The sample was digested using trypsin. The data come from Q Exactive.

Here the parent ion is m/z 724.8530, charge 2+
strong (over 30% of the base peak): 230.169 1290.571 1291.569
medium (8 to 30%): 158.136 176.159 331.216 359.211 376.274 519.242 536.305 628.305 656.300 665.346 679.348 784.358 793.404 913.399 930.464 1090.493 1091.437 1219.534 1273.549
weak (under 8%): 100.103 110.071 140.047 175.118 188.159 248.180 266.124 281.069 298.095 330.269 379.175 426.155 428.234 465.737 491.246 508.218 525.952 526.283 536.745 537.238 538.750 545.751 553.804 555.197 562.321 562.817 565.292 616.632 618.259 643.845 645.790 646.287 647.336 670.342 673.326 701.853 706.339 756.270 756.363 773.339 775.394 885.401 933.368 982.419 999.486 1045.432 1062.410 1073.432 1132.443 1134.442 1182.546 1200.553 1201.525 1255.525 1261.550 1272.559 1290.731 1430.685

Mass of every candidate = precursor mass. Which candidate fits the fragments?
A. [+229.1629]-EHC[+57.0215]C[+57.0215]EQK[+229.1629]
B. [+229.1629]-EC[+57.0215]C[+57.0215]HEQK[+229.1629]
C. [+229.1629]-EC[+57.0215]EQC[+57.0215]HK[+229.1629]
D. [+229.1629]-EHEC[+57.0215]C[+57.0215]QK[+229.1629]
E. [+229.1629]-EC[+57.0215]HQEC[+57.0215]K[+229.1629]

It is E, [+229.1629]-EC[+57.0215]HQEC[+57.0215]K[+229.1629].

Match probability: 0.99
Labelled peaks: 230.169 = intact tag, 359.211 = b1+, 665.346 = y3+, 793.404 = y4+, 536.305 = y2+, 519.242 = b2+, 913.399 = b5+, 930.464 = y5+, 656.300 = b3+, 784.358 = b4+, 1090.493 = y6+, 376.274 = y1+, 628.305 = a3+, 331.216 = a1+, 491.246 = a2+, 756.363 = a4+, 545.751 = y6++, 1073.432 = b6+, 775.394 = y4-H2O+, 885.401 = a5+, 110.071 = immonium H, 537.238 = y6-NH3++, 465.737 = y5++, 647.336 = y3-H2O+, 555.197 = int(C[+57.0215]HQE), 426.155 = int(C[+57.0215]HQ), 1045.432 = a6+, 536.745 = y6-H2O++